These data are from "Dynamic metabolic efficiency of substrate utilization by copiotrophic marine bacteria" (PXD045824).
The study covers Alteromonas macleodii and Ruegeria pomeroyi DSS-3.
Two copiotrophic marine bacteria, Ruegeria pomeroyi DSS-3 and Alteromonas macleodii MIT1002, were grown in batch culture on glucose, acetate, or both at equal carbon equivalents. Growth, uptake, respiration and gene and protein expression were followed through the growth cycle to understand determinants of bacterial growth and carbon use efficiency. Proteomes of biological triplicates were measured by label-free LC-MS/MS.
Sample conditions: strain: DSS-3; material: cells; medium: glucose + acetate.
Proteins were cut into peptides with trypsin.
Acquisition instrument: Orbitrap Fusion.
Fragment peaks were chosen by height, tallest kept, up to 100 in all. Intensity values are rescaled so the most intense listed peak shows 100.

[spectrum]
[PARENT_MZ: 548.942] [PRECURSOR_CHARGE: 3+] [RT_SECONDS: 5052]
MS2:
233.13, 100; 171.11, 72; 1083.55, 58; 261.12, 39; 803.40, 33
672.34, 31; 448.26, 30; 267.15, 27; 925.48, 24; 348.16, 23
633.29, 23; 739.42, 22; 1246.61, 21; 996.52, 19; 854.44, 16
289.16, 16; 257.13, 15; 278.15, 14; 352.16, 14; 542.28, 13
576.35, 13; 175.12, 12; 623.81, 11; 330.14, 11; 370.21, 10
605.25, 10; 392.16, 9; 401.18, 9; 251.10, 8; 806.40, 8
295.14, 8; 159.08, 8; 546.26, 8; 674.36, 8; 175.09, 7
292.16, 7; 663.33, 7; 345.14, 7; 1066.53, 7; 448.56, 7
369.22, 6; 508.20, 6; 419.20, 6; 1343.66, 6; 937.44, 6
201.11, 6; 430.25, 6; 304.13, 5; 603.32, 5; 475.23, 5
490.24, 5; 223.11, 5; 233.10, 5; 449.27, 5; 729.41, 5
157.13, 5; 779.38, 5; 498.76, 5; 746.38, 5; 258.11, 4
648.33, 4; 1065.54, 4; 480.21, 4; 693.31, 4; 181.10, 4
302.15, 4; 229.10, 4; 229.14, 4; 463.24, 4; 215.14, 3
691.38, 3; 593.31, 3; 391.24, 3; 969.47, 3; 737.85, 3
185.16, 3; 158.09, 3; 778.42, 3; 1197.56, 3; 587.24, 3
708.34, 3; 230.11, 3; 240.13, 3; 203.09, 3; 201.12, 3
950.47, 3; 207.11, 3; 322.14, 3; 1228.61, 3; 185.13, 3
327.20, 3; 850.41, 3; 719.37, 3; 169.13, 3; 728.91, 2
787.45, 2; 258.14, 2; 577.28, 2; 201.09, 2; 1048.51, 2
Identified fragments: 159.08 -> int SA | 171.11 -> b2 | 175.09 -> int AM-CO | 201.11 -> int MP-CO | 203.09 -> int AM | 223.11 -> int YS-CO | 229.10 -> int MP | 230.11 -> int SAA | 251.10 -> int YS | 258.11 -> int AAD | 261.12 -> y2-NH3 | 278.15 -> y2 | 292.16 -> int YK | 302.15 -> b3 | 304.13 -> int YSA-H2O | 322.14 -> int YSA | 330.14 -> int PYS-H2O | 345.14 -> int SAAD | 348.16 -> int PYS | 370.21 -> y6 2+ | 391.24 -> y3 | 392.16 -> int MPY | 419.20 -> int PYSA | 430.25 -> y4-H2O | 448.26 -> y4 | 448.56 -> y12 3+ | 463.24 -> y8 2+ | 490.24 -> y9-NH3 2+ | 498.76 -> y9 2+ | 542.28 -> y10 2+ | 576.35 -> y5 | 605.25 -> int PYSAAD | 623.81 -> y11 2+ | 663.33 -> y12-H2O 2+ | 672.34 -> y12 2+ | 737.85 -> y13 2+ | 739.42 -> y6 | 854.44 -> y7 | 925.48 -> y8 | 996.52 -> y9 | 1065.54 -> y10-H2O | 1066.53 -> y10-NH3 | 1083.55 -> y10 | 1197.56 -> b11 | 1228.61 -> y11-H2O | 1246.61 -> y11 | 1343.66 -> y12
Possible identities:
- VAMPYSAADYKGLMK, probability 99%
PTMs: none | Intensity explained: 58% | Cleavages seen: 12 of 14